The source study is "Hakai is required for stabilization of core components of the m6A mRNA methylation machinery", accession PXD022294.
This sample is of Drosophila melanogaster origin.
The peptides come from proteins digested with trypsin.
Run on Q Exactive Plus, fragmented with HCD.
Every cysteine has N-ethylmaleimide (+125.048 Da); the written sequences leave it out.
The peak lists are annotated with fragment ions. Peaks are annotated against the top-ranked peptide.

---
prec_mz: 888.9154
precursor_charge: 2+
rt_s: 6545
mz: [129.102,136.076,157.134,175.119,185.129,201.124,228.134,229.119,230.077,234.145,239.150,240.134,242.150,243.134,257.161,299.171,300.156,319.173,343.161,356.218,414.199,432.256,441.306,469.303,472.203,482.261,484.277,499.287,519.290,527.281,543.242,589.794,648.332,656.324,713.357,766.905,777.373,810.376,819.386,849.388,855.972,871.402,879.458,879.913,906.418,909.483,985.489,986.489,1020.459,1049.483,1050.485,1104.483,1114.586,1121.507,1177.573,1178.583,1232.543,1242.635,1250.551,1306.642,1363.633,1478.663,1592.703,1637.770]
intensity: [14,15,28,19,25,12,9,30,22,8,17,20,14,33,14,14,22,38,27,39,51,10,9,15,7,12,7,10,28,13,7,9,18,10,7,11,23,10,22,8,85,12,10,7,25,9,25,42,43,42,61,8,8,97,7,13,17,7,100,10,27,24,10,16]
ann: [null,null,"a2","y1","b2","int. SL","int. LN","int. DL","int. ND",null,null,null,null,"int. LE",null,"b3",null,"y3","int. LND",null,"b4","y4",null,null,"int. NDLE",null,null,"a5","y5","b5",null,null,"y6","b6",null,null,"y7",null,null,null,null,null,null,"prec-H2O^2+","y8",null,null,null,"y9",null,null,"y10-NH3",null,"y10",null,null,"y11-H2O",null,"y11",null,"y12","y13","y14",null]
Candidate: ALNDLETNEEESLGSR
Certainty: 99%
Also possible: none in contention
Formula: C71H117N21O32; Theoretical neutral mass: 1775.8174 Da; Precursor mass error: -0.6 ppm; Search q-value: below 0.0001; Protein: Oxysterol-binding protein (Osbp, O18397); Taxon: Drosophila melanogaster; Neutral mass: 1775.816 Da